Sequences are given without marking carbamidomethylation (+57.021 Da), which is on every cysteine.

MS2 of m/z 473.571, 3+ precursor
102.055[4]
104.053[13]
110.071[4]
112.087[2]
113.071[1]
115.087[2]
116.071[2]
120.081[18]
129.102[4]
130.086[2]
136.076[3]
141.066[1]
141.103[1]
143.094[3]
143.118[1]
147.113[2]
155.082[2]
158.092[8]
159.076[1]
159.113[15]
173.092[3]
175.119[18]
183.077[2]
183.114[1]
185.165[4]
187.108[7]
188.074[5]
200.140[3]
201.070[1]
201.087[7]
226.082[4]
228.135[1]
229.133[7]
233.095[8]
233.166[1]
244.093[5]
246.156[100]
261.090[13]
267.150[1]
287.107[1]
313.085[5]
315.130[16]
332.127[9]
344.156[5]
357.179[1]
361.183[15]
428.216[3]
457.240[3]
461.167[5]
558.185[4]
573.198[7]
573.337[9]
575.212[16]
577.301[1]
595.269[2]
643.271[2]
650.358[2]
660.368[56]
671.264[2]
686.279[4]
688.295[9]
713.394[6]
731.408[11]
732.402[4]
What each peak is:
y1 +R	175.119
y2 +A	246.156
y3 +D	361.183
y5 +VI	573.337
y6 +S	660.368
y7 +A	731.408
b2 +ME	261.090
b3 +A	332.127
b4 +E	461.167
b5 +N	575.212
b6 +L	688.295
y1-NH3	158.092
y2-NH3	229.133
y3-NH3	344.156
y4-NH3	457.240
y7-H2O	713.394
b5-NH3	558.185
b6-NH3	671.264
a2	233.095
AS-H2O internal	141.066
AS internal	159.076
SV-CO internal	159.113
EA-CO internal	173.092
EA-H2O internal	183.077
SV internal	187.108
NL-CO internal	200.140
EA internal	201.087
EN-H2O internal	226.082
NL internal	228.135
EN internal	244.093
AEN internal	315.130
ENL internal	357.179
AENL internal	428.216
imm. E	102.055
imm. M	104.053
imm. R-NH3	112.087
Top hit: MEAENLASVIDAR - confident, 99%
Theoretical neutral mass: 1417.6871 Da
Share of listed intensity explained: 82%
Protein match: U3 small nucleolar RNA-associated protein 25 homolog (UTP25, Q68CQ4)
Species: Homo sapiens
Precursor neutral mass: 1417.691 Da
Residues whose order the peaks leave open: M1-E2, V9-I10

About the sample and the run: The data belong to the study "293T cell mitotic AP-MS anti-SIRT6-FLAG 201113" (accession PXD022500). Sample origin: Homo sapiens. Experimental condition: strain: HEK293T; material: cells; treatment: paclitaxel (mitotic arrest); time: mitosis; medium: DMEM with 10% fetal bovine serum; extract: anti-FLAG immunoprecipitation, in-gel digest. The proteins underwent trypsin digestion. For these measurements the instrument was Q Exactive HF and fragmentation was done by HCD.